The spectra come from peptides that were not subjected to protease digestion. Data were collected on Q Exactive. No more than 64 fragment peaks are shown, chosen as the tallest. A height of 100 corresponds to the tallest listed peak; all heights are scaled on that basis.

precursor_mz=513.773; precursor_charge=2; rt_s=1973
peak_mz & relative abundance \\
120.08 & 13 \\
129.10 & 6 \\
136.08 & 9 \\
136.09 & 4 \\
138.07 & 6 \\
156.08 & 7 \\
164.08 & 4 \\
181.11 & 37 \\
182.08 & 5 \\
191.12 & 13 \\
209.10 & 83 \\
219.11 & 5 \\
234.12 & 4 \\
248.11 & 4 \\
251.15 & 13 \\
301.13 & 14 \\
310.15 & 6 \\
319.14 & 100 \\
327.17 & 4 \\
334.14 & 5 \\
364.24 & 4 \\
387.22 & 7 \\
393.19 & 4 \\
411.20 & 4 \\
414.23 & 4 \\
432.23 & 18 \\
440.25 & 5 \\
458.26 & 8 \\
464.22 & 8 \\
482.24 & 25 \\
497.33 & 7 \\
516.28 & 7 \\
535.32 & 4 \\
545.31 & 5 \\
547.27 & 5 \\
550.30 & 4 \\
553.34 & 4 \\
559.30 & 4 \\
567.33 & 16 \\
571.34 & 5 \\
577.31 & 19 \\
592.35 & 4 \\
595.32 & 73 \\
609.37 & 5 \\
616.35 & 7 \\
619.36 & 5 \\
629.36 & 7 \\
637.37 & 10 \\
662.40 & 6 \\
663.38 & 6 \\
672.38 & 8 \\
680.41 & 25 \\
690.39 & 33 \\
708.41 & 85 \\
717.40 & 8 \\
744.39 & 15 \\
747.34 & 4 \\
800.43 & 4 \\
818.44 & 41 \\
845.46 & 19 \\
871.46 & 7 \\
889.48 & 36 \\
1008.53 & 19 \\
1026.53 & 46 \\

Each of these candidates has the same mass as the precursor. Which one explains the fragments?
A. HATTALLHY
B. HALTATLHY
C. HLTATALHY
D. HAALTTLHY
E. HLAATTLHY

Pick A, HATTALLHY. Ion types: b and y; matched: 15 for A, 9 for B, 8 for C, 9 for D and 8 for E.

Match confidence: 99%
Explained peaks: 136.08 (Imm-Y), 181.11 (a2), 182.08 (y1), 209.10 (b2), 251.15 (int. LH), 301.13 (y2-18), 310.15 (b3), 319.14 (y2), 364.24 (int. LLH), 387.22 (int. TTAL), 393.19 (b4-18), 411.20 (b4), 414.23 (b8-18^2), 432.23 (y3), 464.22 (b5-18), 482.24 (b5), 545.31 (y4), 567.33 (a6), 577.31 (b6-18), 595.32 (b6), 616.35 (y5), 680.41 (a7), 690.39 (b7-18), 708.41 (b7), 717.40 (y6), 800.43 (y7-18), 818.44 (y7), 845.46 (b8), 871.46 (y8-18), 889.48 (y8), 1026.53 (precursor)